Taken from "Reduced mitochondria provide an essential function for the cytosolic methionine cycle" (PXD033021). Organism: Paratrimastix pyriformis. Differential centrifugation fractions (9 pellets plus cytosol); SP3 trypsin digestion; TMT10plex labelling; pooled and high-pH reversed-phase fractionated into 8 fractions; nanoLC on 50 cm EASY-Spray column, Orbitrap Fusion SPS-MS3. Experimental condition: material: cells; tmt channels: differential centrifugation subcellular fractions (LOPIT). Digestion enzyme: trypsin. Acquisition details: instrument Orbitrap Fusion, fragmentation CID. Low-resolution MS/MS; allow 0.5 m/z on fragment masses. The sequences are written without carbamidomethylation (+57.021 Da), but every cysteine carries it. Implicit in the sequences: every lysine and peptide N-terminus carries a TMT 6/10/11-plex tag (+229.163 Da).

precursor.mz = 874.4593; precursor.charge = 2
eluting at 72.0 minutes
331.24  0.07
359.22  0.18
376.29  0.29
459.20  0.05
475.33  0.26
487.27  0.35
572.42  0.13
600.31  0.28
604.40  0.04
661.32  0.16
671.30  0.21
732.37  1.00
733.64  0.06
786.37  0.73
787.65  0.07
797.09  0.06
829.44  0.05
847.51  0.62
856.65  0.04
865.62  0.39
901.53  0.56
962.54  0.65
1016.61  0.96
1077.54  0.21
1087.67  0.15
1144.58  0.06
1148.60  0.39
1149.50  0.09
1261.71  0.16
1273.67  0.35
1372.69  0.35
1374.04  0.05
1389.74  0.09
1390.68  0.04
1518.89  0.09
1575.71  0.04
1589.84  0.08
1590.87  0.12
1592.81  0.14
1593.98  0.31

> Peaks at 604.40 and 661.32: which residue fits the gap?
The residue mass of glycine (G) is 57.02, which matches the gap of 56.92.

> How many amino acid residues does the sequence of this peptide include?
12 residues.

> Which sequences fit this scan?
1. EQIADDDAGEVK: very high

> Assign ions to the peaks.
331.24 -> a1 | 359.22 -> b1 | 376.29 -> y1 | 459.20 -> a2 | 475.33 -> y2 | 487.27 -> b2 | 572.42 -> a3 | 600.31 -> b3 | 604.40 -> y3 | 661.32 -> y4 | 671.30 -> b4 | 732.37 -> y5 | 786.37 -> b5 | 829.44 -> y6-H2O | 847.51 -> y6 | 865.62 -> p-H2O(2+) | 901.53 -> b6 | 962.54 -> y7 | 1016.61 -> b7 | 1077.54 -> y8 | 1087.67 -> b8 | 1144.58 -> b9 | 1148.60 -> y9 | 1149.50 -> y9 M+1 | 1261.71 -> y10 | 1273.67 -> b10 | 1372.69 -> b11 | 1389.74 -> y11 | 1390.68 -> y11 M+1

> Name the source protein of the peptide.
rRNA-processing protein FYV7 (PAPYR_10340, A0ABQ8UAB2), residues 97 to 108.

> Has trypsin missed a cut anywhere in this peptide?
There are none.

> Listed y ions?
y1, y2, y3, y4, y5, y6, y7, y8, y9, y10 and y11.

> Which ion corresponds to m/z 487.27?
The signal at m/z 487.27 corresponds to b2, namely the first 2 residues (EQ), charge 1+.